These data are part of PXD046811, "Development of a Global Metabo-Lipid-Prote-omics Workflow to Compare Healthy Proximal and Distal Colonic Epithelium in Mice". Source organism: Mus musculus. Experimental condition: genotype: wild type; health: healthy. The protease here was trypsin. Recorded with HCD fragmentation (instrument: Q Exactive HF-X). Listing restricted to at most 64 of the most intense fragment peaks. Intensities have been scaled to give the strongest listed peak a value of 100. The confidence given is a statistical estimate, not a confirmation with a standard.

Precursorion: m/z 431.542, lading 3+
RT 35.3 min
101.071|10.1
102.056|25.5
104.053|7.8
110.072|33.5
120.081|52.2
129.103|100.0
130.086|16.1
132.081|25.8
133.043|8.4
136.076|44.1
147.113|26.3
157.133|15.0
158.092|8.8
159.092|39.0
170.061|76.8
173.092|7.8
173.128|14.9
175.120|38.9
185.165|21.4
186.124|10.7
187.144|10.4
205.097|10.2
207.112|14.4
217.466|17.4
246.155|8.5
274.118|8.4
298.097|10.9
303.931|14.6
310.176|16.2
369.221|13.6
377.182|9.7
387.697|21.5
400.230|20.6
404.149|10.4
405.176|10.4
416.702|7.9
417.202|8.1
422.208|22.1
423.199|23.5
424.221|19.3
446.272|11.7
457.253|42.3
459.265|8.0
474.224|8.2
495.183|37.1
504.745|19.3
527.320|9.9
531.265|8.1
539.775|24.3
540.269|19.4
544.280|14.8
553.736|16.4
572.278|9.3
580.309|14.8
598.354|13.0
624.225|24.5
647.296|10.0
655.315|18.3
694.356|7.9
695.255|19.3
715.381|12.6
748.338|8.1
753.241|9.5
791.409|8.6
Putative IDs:
1) GKVELAAEC[+57.0215]C[+57.0215]R	fairly confident, 90%
Modified residues: carbamidomethylation on C9 and carbamidomethylation on C10
Chemical formula: C51H89N17O18S2
Share of listed intensity explained: 16%
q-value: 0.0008
Protein match: Rho guanine nucleotide exchange factor 1 (Arhgef1, Q61210)
Residues: 585-595
Organism: Mus musculus
Observed mass: 1291.604 Da
Order taken from the database: G1-K2, V3-L5
Peak labels: y1 175.12, y3 495.18, y4 624.23, y5 695.26, b2 186.12, b5 527.32, b6 598.35, y1-NH3 158.09, immonium E 102.06, immonium C(cam) 133.04